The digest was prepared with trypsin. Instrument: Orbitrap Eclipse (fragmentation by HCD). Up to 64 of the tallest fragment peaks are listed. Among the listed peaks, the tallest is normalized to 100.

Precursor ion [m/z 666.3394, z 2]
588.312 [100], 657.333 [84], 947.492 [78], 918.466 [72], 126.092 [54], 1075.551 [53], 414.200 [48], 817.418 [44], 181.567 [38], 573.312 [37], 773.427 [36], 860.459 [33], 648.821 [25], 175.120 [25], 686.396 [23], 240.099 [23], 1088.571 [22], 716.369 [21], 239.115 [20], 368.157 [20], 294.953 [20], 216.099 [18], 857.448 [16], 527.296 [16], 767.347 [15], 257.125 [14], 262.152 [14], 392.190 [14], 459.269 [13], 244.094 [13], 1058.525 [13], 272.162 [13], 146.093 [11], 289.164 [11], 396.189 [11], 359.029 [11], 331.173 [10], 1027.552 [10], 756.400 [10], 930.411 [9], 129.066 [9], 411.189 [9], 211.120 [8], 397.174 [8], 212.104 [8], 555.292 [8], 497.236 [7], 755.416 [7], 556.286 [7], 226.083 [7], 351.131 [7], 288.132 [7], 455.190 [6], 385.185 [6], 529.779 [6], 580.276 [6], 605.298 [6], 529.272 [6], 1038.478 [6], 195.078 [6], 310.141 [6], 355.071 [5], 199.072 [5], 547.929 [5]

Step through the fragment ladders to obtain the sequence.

The neutral mass calculated from the precursor m/z 666.3394 and charge 2+ is 1330.664 Da.

We read the y series from the C-terminus, starting from water plus a proton (19.018):
y1 175.120: +156.102 = R
y2 289.164: +114.044 = N
y? 459.269: +170.105 = possibly A + V, or G + L/I (order not shown)
y? 573.312: +114.043 = N
y? 686.396: +113.084 = L/I
y? 773.427: +87.031 = S
y? 860.459: +87.032 = S
y? 947.492: +87.033 = S
y? 1075.551: +128.059 = Q
Last y -> MH+ (whole peptide): 256.12 = a gap consistent with Q + Q

b series, read from the N-terminus, beginning at a proton (1.007):
b2 257.125: +256.118 = a gap consistent with Q + Q
b3 385.185: +128.060 = Q

That gives [gap 256.118]QSSSLN[gap 170.105]NR; these steps do not settle the rest. Mass does not tell L from I, so L stands for either.

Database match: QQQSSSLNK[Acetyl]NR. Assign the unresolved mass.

256.118 = QQ (calculated 256.117)
170.105 = K[Acetyl] (calculated 170.106)
Whole peptide: calculated 1330.659 Da, measured 1330.664.

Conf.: 99%
Peak annotations: 126.092 imm(K(ac)-NH3); 175.120 y1; 216.099 int QS; 239.115 b2-H2O; 240.099 b2-NH3; 257.125 b2; 289.164 y2; 368.157 b3-NH3; 385.185 b3; 455.190 b4-NH3; 459.269 y3; 529.272 y9-H2O^2+; 529.779 y9-H2O^2+ 13C; 556.286 y4-NH3; 573.312 y4; 657.333 parent-H2O^2+; 686.396 y5; 755.416 y6-H2O; 756.400 y6-NH3; 773.427 y6; 860.459 y7; 947.492 y8; 1058.525 y9-NH3; 1075.551 y9